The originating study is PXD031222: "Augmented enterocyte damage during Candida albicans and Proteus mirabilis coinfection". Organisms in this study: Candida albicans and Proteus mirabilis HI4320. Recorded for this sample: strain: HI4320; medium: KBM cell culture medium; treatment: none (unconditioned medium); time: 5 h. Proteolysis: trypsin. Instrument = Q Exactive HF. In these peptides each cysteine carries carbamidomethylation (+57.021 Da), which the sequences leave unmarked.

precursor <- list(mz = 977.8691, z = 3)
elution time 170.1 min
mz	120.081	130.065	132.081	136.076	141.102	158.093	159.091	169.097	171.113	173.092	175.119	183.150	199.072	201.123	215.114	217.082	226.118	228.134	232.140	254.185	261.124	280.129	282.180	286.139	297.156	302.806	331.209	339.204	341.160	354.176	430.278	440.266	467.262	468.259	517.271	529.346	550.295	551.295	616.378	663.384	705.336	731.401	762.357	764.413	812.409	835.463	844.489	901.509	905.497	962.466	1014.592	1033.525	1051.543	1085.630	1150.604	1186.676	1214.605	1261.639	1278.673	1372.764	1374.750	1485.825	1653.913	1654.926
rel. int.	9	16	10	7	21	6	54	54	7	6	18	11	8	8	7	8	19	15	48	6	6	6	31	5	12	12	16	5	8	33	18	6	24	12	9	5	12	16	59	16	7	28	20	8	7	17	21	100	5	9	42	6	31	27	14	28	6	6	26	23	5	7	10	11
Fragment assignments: 175.119 is y1 +R, 232.140 is y2 +G, 331.209 is y3 +V, 430.278 is y4 +V, 529.346 is y5 +V, 616.378 is y6 +S, 731.401 is y7 +D, 844.489 is y8 +I, 901.509 is y9 +G, 1014.592 is y10 +L, 1085.630 is y11 +A, 1186.676 is y12 +T, 1372.764 is y13 +W, 1485.825 is y14 +L, 1653.913 is y16 +PA, 339.204 is b3 +LPQ, 467.262 is b4 +Q, 663.384 is b6 +PV, 835.463 is b8 +TA, 1051.543 is b10 +SE, 1150.604 is b11 +V, 1278.673 is b12 +Q, 158.093 is y1-17, 215.114 is y2-17, 1033.525 is b10-18, 1261.639 is b12-17, 183.150 is a2, 141.102 is PA-28 internal, 169.097 is PA internal, 171.113 is LG internal, 173.092 is TA internal, 199.072 is SE-18 internal, 201.123 is VT internal, 217.082 is SE internal, 226.118 is PQ internal, 228.134 is VQ internal, 282.180 is PAL internal, 286.139 is GID internal, 297.156 is QPA internal, 354.176 is PQQ internal, 468.259 is PALW internal, 550.295 is PQQPV internal, 159.091 is imm. W, 1654.926 is y16 iso1
Proposed sequence: LPQQPVTASEVQPALWTALGIDSVVVGR (0.99)
Modifications: none | Calculated monoisotopic mass: 2930.5866 Da | Bond coverage: 21 of 27 | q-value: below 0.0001 | From protein: Tol-Pal system protein TolB (tolB, B4ESS4) | Protein positions: 78-105 | Organism: Proteus mirabilis | Residues whose order the peaks leave open: L1-Q3, P5-V6, T7-A8, S9-E10, P13-A14